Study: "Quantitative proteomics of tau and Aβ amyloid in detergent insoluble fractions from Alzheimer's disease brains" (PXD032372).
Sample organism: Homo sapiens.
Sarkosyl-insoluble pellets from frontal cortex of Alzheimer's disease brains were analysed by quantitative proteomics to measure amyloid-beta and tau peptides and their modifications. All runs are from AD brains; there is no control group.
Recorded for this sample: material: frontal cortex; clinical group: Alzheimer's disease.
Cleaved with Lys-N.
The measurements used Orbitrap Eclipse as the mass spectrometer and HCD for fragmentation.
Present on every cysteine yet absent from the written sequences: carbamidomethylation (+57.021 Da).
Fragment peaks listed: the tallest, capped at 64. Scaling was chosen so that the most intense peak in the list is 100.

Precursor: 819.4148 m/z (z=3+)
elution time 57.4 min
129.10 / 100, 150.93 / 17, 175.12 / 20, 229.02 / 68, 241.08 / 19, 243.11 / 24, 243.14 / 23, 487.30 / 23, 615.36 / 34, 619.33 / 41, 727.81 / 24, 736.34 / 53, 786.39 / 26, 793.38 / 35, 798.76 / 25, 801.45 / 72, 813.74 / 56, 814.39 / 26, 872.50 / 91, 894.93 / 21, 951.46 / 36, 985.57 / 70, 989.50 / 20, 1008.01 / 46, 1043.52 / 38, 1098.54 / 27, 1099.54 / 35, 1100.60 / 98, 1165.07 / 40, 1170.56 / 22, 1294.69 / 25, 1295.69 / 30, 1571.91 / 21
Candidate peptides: {"KNQALNTDNYGHDLASVQALQR": "99%"}
Monoisotopic mass: 2455.2204 Da; Mass error: +0.9 ppm; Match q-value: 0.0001; Species: Homo sapiens; Measured neutral mass: 2455.223 Da; Order not fixed by the main ion series: K1-N2, N6-D8, N9-Y10, S16-V17, A19-Q21
Annotated peaks: 175.12 y1, 243.11 int. NQ, 243.14 b2, 487.30 y4, 615.36 y5, 619.33 y11(2+), 727.81 b13-NH3(2+), 736.34 b13(2+), 786.39 y14(2+), 801.45 y7, 813.74 precursor-NH3(3+), 872.50 y8, 951.46 y17(2+), 985.57 y9, 1008.01 y18(2+), 1043.52 y19(2+), 1098.54 y20-H2O(2+), 1100.60 y10, 1294.69 y12, 1295.69 y12 13C